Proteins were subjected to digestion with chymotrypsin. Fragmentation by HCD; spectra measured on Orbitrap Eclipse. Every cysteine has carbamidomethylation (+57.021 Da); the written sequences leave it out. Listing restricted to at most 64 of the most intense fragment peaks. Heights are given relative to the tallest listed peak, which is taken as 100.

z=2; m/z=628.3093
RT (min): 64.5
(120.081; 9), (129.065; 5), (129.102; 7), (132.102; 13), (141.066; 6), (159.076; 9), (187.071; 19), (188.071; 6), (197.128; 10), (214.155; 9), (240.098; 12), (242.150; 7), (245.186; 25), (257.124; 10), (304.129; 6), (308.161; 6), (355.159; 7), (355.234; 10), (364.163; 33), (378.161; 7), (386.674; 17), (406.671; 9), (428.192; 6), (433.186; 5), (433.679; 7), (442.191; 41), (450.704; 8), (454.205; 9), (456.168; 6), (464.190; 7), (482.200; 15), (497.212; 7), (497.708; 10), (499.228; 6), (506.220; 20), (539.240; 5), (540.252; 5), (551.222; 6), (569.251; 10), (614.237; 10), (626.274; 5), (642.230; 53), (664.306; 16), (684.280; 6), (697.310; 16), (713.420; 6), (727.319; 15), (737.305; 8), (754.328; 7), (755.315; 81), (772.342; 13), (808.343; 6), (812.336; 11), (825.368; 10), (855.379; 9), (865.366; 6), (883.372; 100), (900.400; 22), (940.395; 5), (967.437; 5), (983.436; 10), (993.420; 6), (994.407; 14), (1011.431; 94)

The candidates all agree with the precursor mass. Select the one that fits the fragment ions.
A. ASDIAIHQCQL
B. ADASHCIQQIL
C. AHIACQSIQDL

Choice B (ADASHCIQQIL).

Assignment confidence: near certain
Marked peaks:
132.102: y1
159.076: a2
187.071: b2
214.155: internal IQ-CO
240.098: b3-H2O
242.150: internal IQ
245.186: y2
257.124: internal QQ
355.234: y3-H2O
378.161: b7++
433.186: b8-H2O++
433.679: b8-NH3++
442.191: b8++
454.205: a5
456.168: internal ASHC
464.190: b5-H2O
482.200: b5
497.212: b9-H2O++
497.708: b9-NH3++
506.220: b9++
539.240: internal HCIQ
614.237: a6
642.230: b6
727.319: a7
737.305: b7-H2O
755.315: b7
855.379: a8
865.366: b8-H2O
883.372: b8
983.436: a9
993.420: b9-H2O
994.407: b9-NH3
1011.431: b9